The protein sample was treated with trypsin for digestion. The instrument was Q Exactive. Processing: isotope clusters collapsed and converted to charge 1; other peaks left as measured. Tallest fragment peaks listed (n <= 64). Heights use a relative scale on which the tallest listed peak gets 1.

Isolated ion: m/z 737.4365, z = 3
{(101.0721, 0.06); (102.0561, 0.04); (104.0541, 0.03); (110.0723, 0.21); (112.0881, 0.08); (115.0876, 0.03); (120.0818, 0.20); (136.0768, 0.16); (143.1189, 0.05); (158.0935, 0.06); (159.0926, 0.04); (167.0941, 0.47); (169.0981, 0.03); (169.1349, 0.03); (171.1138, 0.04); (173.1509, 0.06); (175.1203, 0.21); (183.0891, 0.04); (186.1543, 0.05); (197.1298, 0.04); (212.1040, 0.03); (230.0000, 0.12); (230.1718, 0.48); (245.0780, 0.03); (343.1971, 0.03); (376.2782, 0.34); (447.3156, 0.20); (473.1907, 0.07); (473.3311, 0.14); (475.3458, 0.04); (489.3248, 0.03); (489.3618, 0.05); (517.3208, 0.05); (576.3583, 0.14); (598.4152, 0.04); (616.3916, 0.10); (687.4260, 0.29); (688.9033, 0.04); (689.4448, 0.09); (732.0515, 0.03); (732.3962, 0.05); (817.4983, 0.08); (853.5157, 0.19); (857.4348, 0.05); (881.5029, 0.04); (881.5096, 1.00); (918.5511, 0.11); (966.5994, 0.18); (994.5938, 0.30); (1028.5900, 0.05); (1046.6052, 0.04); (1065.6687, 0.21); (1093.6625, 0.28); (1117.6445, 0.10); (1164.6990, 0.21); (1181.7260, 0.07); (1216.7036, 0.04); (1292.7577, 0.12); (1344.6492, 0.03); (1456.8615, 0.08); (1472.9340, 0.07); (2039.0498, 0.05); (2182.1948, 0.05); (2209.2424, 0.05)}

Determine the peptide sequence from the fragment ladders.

For precursor m/z 737.4365 and charge 3+: neutral mass 2209.288 Da.

y ions read from the C-terminal end; the starting point is water plus a proton (19.018):
y1 376.2782: +357.2604 = K(+229.16)
y2 447.3156: +71.0374 = A
y3 576.3583: +129.0427 = E
y4 689.4448: +113.0865 = L/I
y5 817.4983: +128.0535 = Q
y6 918.5511: +101.0528 = T
y7 1046.6052: +128.0541 = Q
y8 1117.6445: +71.0393 = A
y9 1216.7036: +99.0591 = V
Going from the last y ion to the whole peptide (MH+): 993.59 = a gap (residues unknown)

The b ions, taken from the N-terminus, build up from a proton (1.007):
b 517.3208: +516.3135 = a gap, perhaps M + R, after taking off the terminal +229.16
b 616.3916: +99.0708 = V
b 687.4260: +71.0344 = A
b 881.5029: +194.0769 = H(+57.02)
b 994.5938: +113.0909 = L/I
b 1093.6625: +99.0687 = V
b 1164.6990: +71.0365 = A
b 1292.7577: +128.0587 = Q

So far the sequence reads [516.3135 Da]VAH(cam)LVAQTQLEAK(tmt), with masses in place of the unread parts. Mass does not tell L from I, so L stands for either.

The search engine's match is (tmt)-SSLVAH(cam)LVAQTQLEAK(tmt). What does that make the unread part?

The gap of 516.3135 is (tmt)-SSL, calculated 516.311.
Peptide mass: 2209.284 Da (calculated).

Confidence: 90%
Annotated peaks: 101.07 imm Q | 102.06 imm E | 110.07 imm H | 230.17 tag ion | 343.20 internal TQL | 376.28 y1 | 447.32 y2 | 489.32 a3 | 517.32 b3 | 576.36 y3 | 616.39 b4 | 687.43 b5 | 689.44 y4 | 817.50 y5 | 853.52 a6 | 881.50 b6 | 918.55 y6 | 966.60 a7 | 994.59 b7 | 1028.59 y7-H2O | 1046.61 y7 | 1065.67 a8 | 1093.66 b8 | 1117.64 y8 | 1164.70 b9 | 1216.70 y9 | 1292.76 b10